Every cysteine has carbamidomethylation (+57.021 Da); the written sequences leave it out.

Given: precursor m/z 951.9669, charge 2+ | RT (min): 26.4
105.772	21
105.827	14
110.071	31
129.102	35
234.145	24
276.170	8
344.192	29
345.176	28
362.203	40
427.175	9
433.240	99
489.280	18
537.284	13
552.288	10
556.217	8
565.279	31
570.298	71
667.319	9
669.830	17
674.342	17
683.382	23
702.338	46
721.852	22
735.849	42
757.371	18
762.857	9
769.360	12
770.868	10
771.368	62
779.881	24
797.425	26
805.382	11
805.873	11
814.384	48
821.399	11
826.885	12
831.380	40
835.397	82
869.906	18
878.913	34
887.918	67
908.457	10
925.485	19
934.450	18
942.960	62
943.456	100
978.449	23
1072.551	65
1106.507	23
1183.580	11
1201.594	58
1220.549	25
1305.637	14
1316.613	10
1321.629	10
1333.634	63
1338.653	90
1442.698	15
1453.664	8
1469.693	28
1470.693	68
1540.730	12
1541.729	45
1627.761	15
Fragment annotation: imm H at 110.07, y1-H2O at 129.10, y2 at 234.15, b2 at 276.17, y3-H2O at 344.19, y3-NH3 at 345.18, y3 at 362.20, int. SAMH at 427.18, y4 at 433.24, a5 at 537.28, y5-H2O at 552.29, b5 at 565.28, y5 at 570.30, b11 2+ at 667.32, y11 2+ at 669.83, a6 at 674.34, y6 at 683.38, b6 at 702.34, b12 2+ at 735.85, b13-NH3 2+ at 762.86, y13 2+ at 770.87, b13 2+ at 771.37, y7 at 797.43, y14-H2O 2+ at 805.38, y14-NH3 2+ at 805.87, y14 2+ at 814.38, b14-NH3 2+ at 826.89, b7 at 831.38, b14 2+ at 835.40, b15-H2O 2+ at 869.91, b15 2+ at 878.91, y15 2+ at 887.92, y8-NH3 at 908.46, y8 at 925.49, parent-H2O 2+ at 942.96, parent-NH3 2+ at 943.46, b8 at 978.45, y9 at 1072.55, b9 at 1106.51, y10-H2O at 1183.58, y10 at 1201.59, b10 at 1220.55, a11 at 1305.64, b11-NH3 at 1316.61, y11-NH3 at 1321.63, b11 at 1333.63, y11 at 1338.65, a12 at 1442.70, b12-NH3 at 1453.66, y12 at 1469.69, b12 at 1470.69, y13 at 1540.73, b13 at 1541.73, y14 at 1627.76
Call: KFSAMHEFQNLHAQSK
Posterior probability: 99%
Other candidates: none found
Mods: none | Formula: C84H127N25O24S | Error: -0.7 ppm | Backbone bonds with an ion: 15 of 15 | Protein: Glycogen [starch] synthase, muscle (GYS1, P13807) | Location: 286-301 | Observed mass: 1901.919 Da

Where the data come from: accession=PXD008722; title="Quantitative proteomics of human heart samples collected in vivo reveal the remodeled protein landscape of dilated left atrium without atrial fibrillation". Species sampled: Homo sapiens. Sample details: material: right atrium biopsy; clinical group: mitral valve regurgitation; fraction: 2. Digestion: trypsin. Which instrument and fragmentation? Q Exactive and HCD.